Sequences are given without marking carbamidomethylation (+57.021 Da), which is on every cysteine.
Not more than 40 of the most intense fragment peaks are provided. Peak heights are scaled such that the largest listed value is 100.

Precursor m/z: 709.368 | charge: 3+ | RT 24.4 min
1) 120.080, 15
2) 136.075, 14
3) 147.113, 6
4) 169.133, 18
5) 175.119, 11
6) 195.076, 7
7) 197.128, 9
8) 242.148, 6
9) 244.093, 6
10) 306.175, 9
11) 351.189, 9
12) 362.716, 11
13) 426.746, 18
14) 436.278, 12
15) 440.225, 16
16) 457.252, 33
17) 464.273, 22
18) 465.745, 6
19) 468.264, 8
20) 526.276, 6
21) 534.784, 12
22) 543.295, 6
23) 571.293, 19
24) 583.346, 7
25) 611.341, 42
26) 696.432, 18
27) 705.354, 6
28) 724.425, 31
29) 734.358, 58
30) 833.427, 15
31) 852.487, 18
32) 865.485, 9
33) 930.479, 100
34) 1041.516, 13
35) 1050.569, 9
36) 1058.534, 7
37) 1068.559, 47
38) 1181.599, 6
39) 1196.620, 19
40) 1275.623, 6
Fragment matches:
y8 930.479
y6 734.358
b9 1068.559
b5 611.341
y4 457.252
b6 724.425
b4 464.273
y5 571.293
b10 1196.620
b7++ 426.746
b7 852.487
a6 696.432
internal PV-CO 169.133
y4-NH3 440.225
immonium F 120.080
y7 833.427
immonium Y 136.075
y9-NH3 1041.516
b9++ 534.784
a4 436.278
y1 175.119
b6++ 362.716
b3 351.189
internal PV 197.128
b5++ 306.175
b8-H2O++ 468.264
y9 1058.534
a5 583.346
y8++ 465.745
internal DQ 244.093
internal LQ 242.148
Proposed peptide: RGHLFLQTDQPVYNPGQR - confident, 99%
Chemical formula: C94H144N30O27 | Theoretical neutral mass: 2125.0817 Da | Explained intensity: 91% | Measured neutral mass: 2125.082 Da | Order not shown by the fragments: R1-H3, T8-D9, P15-Q17

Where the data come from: Cleaved with trypsin. Spectra were acquired on Q Exactive.